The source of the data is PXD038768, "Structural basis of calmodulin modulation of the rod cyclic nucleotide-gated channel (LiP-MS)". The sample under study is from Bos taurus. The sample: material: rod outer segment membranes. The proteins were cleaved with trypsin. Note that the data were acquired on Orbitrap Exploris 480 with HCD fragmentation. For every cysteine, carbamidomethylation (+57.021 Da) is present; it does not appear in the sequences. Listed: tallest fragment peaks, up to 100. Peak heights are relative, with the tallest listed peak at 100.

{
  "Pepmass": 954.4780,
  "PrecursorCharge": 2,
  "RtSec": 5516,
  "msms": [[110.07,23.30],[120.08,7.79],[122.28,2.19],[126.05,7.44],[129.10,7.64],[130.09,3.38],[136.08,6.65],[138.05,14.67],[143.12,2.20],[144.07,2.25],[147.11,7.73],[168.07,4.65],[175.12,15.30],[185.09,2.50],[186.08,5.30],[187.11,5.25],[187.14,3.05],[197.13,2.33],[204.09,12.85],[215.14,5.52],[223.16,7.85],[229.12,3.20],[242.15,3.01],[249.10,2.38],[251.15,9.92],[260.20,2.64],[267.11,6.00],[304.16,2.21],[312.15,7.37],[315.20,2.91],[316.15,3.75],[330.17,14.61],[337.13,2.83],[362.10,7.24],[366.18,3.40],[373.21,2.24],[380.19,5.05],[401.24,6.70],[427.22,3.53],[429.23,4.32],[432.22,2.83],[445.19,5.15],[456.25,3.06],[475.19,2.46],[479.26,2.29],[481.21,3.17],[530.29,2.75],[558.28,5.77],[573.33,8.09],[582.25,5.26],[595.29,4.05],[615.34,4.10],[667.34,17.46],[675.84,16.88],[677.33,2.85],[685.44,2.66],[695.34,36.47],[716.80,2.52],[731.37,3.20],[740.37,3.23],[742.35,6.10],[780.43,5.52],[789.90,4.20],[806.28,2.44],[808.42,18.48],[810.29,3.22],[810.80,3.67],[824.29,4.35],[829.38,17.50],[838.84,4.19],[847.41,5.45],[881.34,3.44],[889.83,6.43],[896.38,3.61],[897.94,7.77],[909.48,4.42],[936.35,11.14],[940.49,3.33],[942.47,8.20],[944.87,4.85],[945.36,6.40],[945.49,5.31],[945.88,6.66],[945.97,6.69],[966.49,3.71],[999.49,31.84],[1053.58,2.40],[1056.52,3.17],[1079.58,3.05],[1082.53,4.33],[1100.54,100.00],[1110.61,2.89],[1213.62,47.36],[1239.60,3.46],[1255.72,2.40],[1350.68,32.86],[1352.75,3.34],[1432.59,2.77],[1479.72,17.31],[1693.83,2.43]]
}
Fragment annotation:
mz,ion
175.12,y1
304.16,y2
432.22,y3
595.29,y4
742.35,y5
829.38,y6
942.47,y7
999.49,y8
1100.54,y9
1213.62,y10
1350.68,y11
675.84,y11 2+
1479.72,y12
740.37,y12 2+
789.90,y13 2+
847.41,y14 2+
897.94,y15 2+
215.14,b2
330.17,b3
429.23,b4
558.28,b5
695.34,b6
808.42,b7
909.48,b8
966.49,b9
1079.58,b10
1082.53,y9-H2O
731.37,y12-H2O 2+
197.13,b2-H2O
312.15,b3-H2O
677.33,b6-H2O
187.14,a2
401.24,a4
530.29,a5
667.34,a6
780.43,a7
945.97,prec-NH3 2+
223.16,int HI-CO
229.12,int VE
249.10,int EH-H2O
251.15,int HI
267.11,int EH
316.15,int TDV
366.18,int VEH
380.19,int EHI
445.19,int TDVE
479.26,int VEHI
481.21,int DVEH
110.07,immonium H
120.08,immonium F
136.08,immonium Y
Match: ITDVEHITGLSFYQER, probability 99%
PTMs: none
Elemental formula: C85H130N22O28
Bond coverage: 15 of 15
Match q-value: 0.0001
Protein match: Ectonucleotide pyrophosphatase/phosphodiesterase family member 1 (ENPP1, F1MNS5)
Protein's organism: Bos taurus
Measured neutral mass: 1906.941 Da
Order not fixed by the main ion series: none